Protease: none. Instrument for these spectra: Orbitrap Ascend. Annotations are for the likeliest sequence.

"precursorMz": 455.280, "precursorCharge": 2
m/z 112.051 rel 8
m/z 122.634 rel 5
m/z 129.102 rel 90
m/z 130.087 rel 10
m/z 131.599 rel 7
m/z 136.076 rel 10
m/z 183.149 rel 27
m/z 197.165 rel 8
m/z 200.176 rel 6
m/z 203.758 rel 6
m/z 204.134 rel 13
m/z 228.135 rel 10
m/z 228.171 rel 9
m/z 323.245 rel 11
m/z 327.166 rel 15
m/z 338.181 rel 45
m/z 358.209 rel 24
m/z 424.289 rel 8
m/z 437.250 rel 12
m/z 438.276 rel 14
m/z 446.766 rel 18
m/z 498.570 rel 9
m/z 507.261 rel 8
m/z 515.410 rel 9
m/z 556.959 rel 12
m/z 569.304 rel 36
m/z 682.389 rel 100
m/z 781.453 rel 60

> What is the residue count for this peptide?
9 amino acid residues.

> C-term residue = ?
K (lysine).

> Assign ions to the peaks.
[(204.134, "y2 +GK"), (358.209, "y4 +PG"), (228.135, "y5++ +P"), (569.304, "y6 +N"), (682.389, "y7 +L"), (781.453, "y8 +V"), (228.171, "b2 +KV"), (129.102, "y1-H2O"), (130.087, "y1-NH3"), (323.245, "b3-H2O"), (438.276, "b4-NH3"), (200.176, "a2"), (446.766, "parent-NH3++")]

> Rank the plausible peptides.
  KVLNPPGGK	99%

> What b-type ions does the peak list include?
b2.

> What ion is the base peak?
At m/z 682.389 the ion is y7, which denotes the last 7 residues (LNPPGGK), charge 1+.

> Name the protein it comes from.
Jupiter microtubule associated homolog 2 (JPT2, Q9H910), residues 176 to 184.